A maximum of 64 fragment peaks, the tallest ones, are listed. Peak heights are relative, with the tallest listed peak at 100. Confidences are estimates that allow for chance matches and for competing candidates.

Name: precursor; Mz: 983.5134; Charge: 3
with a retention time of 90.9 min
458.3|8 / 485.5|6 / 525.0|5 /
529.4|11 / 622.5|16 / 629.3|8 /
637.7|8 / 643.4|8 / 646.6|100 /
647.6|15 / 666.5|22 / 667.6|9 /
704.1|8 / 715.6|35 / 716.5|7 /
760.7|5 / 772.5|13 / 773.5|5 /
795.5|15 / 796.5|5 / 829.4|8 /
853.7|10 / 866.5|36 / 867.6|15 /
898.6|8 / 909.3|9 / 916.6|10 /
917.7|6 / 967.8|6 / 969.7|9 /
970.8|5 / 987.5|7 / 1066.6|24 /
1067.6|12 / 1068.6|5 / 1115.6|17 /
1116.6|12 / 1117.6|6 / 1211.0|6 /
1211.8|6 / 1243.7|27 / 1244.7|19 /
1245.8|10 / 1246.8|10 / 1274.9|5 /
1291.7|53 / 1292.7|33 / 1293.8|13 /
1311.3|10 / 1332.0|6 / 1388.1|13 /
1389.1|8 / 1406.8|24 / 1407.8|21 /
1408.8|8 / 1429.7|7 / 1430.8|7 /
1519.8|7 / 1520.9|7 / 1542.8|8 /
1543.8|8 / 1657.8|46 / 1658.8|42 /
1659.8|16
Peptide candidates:
1. [TMT6plex]-VWQEGSAQQWLDPQSIAEHAGLLR: 0.99
Molecular formula: C129[13C]4H203N36[15N]O39; Precursor error: +1.4 ppm; Intensity explained: 80%; Cleavages seen: 17 of 23; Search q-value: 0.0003; Measured neutral mass: 2947.518 Da
Fragment annotation:
458.3	y4
529.4	y5
622.5	b9²⁺
643.4	b3
646.6	y12²⁺
666.5	y6
667.6	y6 M+1
704.1	y13²⁺
715.6	b10²⁺
760.7	y14²⁺
772.5	b4
773.5	b4 M+1
795.5	y7
796.5	y7 M+1
829.4	b5 or b12²⁺
853.7	y15²⁺
866.5	y8
867.6	y8 M+1
898.6	b6-H2O
916.6	b6
987.5	b7
1066.6	y10
1067.6	y10 M+1
1115.6	b8
1116.6	b8 M+1
1243.7	b9
1244.7	b9 M+1
1274.9	b21²⁺
1291.7	y12
1292.7	y12 M+1
1388.1	b23²⁺
1406.8	y13
1407.8	y13 M+1
1429.7	b10
1430.8	b10 M+1
1519.8	y14
1520.9	y14 M+1
1542.8	b11
1543.8	b11 M+1
1657.8	b12
1658.8	b12 M+1

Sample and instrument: Derived from Synechococcus elongatus PCC 7942 = FACHB-805. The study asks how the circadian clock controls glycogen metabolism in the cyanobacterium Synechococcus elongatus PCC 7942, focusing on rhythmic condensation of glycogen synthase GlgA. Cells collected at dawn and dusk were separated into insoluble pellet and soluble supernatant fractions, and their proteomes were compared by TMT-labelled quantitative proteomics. The sample: strain: PCC 7942; time: dawn; extract: insoluble pellet fraction. The digest was prepared with trypsin. How were the spectra acquired? On Orbitrap Fusion Lumos, using CID. Expect fragment mass errors of up to 0.5 m/z.